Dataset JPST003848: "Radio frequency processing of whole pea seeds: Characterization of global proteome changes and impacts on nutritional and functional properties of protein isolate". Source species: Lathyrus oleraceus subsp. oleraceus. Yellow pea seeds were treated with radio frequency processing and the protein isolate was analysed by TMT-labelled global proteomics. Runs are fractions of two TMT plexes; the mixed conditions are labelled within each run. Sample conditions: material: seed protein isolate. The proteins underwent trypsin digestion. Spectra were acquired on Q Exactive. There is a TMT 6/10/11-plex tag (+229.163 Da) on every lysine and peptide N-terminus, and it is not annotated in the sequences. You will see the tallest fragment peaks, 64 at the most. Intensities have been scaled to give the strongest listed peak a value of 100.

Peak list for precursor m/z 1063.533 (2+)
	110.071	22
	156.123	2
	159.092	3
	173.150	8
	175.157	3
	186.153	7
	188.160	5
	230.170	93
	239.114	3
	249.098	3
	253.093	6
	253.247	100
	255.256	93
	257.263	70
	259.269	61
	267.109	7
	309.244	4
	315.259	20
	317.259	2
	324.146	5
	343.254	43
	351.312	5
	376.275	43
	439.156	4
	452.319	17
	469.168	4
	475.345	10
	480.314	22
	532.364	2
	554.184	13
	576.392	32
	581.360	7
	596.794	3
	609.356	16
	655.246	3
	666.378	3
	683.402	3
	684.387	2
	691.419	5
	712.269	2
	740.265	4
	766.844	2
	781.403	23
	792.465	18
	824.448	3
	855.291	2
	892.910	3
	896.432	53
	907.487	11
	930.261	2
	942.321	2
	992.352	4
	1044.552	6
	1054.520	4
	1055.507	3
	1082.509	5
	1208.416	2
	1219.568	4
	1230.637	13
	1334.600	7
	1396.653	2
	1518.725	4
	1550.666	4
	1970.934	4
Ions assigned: 230.170 tag ion; 896.432 b6; 376.275 y1; 343.254 b1; 576.392 y3; 781.403 b5; 110.071 H immonium; 480.314 b2; 315.259 a1; 792.465 y5; 452.319 a2; 609.356 b3; 1230.637 y8; 907.487 y6; 475.345 y2; 267.109 int(HE); 1334.600 b9; 581.360 a3; 1044.552 y7; 253.093 int(HD); 691.419 y4; 1082.509 b7; 324.146 int(WH); 1054.520 precursor-H2O^2; 1219.568 b8; 469.168 int(HDTD); 439.156 int(HEGD); 1550.666 b11; 666.378 b4; 249.098 int(HE-H2O); 159.092 W immonium; 239.114 int(HE-CO)
Putative peptide: LHEGDDWHDTDTVK (confidence 99%)
Modifications: only the fixed ones
Protein match: Bet v I/Major latex protein domain-containing protein (KIW84_044613, A0A9D5AQL9)
Position in protein: 75-88
Organism: Pisum sativum
Neutral mass: 2125.051 Da